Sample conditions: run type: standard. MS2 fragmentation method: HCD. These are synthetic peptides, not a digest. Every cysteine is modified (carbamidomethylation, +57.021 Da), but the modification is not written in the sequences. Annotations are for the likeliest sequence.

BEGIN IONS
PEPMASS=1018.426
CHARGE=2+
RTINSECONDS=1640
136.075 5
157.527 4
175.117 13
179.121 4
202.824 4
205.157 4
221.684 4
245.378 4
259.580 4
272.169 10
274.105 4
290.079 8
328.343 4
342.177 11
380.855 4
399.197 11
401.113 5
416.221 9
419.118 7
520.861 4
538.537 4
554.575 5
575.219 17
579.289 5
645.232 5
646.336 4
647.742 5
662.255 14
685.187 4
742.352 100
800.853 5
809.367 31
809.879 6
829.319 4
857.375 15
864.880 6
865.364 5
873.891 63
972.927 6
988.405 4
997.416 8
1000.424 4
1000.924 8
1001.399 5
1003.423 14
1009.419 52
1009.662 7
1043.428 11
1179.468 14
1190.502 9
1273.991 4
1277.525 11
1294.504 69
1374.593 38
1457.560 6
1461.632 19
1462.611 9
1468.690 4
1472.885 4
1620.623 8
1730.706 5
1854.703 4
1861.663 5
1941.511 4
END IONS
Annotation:
175.12 y1
416.22 y4
579.29 y5
742.35 y6
857.38 y7
1043.43 y9
1190.50 y10
1277.53 y11
1374.59 y12
1461.63 y13
809.37 y14 2+
873.89 y15 2+
290.08 b2
419.12 b3
575.22 b4
662.26 b5
1179.47 b10
1294.50 b11
647.74 b11 2+
1457.56 b12
1620.62 b13
342.18 y3-NH3
399.20 y4-NH3
800.85 y14-NH3 2+
864.88 y15-H2O 2+
865.36 y15-NH3 2+
401.11 b3-H2O
645.23 b5-NH3
829.32 b7-NH3
1009.42 parent-H2O 2+
136.08 Y immonium
Call: CEERSPSFGEDYYGPSR
Confidence: 0.99
Matched intensity: 77% | Neutral mass: 2034.837 Da